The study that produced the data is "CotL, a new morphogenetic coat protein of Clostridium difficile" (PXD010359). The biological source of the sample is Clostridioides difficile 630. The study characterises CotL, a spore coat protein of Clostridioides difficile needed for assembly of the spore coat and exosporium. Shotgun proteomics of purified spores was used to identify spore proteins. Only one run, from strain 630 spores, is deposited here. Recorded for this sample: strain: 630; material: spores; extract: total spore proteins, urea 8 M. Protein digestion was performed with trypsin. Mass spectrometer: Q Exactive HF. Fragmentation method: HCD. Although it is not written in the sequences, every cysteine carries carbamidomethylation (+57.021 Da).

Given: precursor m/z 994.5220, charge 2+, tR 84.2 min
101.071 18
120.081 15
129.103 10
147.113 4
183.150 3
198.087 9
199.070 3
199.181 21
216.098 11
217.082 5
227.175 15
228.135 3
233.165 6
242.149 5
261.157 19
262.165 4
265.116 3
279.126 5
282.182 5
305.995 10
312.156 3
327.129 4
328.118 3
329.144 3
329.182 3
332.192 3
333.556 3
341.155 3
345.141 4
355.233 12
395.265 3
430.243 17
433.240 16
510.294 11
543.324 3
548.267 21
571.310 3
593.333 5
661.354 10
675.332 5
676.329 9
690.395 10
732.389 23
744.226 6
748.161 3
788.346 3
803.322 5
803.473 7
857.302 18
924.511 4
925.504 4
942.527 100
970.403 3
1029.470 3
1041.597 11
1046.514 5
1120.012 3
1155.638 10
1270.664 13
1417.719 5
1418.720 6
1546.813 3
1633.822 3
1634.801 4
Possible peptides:
#1 LLQSEFN[+0.9840]NVPIALDTANK: almost certain
Formula: C88H142N22O30
Theoretical neutral mass: 1987.0262 Da
Share of listed intensity explained: 73%
Bond coverage: 14 of 17
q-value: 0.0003
From protein: Bifunctional carbon monoxide dehydrogenase/acetyl-CoA synthase, methyltransferase subunit (CD630_07270, Q189S6)
Position in protein: 66-83
Precursor neutral mass: 1987.029 Da
Order taken from the database: S4-E5, P10-I11
Fragment assignments: 147.11 (y1+); 261.16 (y2+); 332.19 (y3+); 433.24 (y4+); 548.27 (y5+); 661.35 (y6+); 732.39 (y7+); 942.53 (y9+); 1041.60 (y10+); 1155.64 (y11+); 1270.66 (y12+); 1417.72 (y13+); 1633.82 (y15+); 227.18 (b2+); 355.23 (b3+); 571.31 (b5+); 1046.51 (b9+); 129.10 (y1-H2O+); 924.51 (y9-H2O+); 925.50 (y9-NH3+); 199.18 (a2+); 198.09 (int. QS-H2O); 199.07 (int. SE-H2O); 216.10 (int. QS); 217.08 (int. SE); 242.15 (int. LQ); 282.18 (int. PIA); 327.13 (int. QSE-H2O); 329.14 (int. N[+0.9840]NV); 329.18 (int. LQS); 345.14 (int. QSE); 395.27 (int. PIAL); 510.29 (int. PIALD); 101.07 (Q immonium); 120.08 (F immonium); 1418.72 (y13+ isotope)